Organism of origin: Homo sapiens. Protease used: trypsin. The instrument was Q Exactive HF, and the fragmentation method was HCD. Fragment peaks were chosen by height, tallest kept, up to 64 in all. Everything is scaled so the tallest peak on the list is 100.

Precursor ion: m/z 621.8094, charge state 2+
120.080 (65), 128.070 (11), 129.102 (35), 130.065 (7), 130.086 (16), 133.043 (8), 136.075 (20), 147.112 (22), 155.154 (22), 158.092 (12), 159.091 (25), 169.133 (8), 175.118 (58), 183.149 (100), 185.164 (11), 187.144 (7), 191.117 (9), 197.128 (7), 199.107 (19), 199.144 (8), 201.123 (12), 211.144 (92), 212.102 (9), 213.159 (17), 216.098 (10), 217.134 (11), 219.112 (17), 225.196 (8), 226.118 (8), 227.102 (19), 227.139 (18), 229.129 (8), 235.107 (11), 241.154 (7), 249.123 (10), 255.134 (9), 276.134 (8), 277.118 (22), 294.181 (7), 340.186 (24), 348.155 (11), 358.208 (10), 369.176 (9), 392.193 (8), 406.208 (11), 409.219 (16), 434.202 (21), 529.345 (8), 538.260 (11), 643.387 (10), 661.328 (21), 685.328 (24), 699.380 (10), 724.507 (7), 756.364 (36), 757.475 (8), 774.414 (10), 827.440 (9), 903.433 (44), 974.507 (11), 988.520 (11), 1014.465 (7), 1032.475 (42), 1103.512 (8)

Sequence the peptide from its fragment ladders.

The precursor ion at m/z 621.8094 carries charge 2+, so its neutral mass is 1241.604 Da.

y ladder from the C-terminus, baseline water + proton = 19.018:
y1 175.118: +156.100 = R
y3 409.219: +234.101 = maybe A + Y, or F + S, or H + P; order not shown
y4 538.260: +129.041 = E
y5 685.328: +147.068 = F
y6 756.364: +71.036 = A
y7 903.433: +147.069 = F
y8 1032.475: +129.042 = E
y9 1103.512: +71.037 = A
Subtract the last y ion from the whole peptide (MH+): 139.10 = L/I with the terminal +26.02

b series (read from the N-terminus; start 1.007, a proton):
b2 211.144: +210.137 = maybe L/I + P; order not shown
b3 340.186: +129.042 = E

Together the steps give [+26.0157]-LAEFAFE(234.101 Da)R, with each open stretch written as its mass. L is written for L/I.

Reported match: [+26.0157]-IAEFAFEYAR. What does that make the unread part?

- YA: calculated 234.100, observed 234.101
Whole peptide: calculated 1241.608 Da, measured 1241.604.

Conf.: fairly high, 85%
Ion assignments:
175.118	y1 +R
409.219	y3 +YA
538.260	y4 +E
685.328	y5 +F
756.364	y6 +A
903.433	y7 +F
1032.475	y8 +E
1103.512	y9 +A
211.144	b2 +[+26.0157]-IA
340.186	b3 +E
158.092	y1-NH3
229.129	y2-NH3
392.193	y3-NH3
1014.465	y8-H2O
183.149	a2
191.117	int(FA-CO)
219.112	int(FA)
235.107	int(YA)
249.123	int(EF-CO)
277.118	int(EF)
348.155	int(AEF)
120.080	imm(F)
136.075	imm(Y)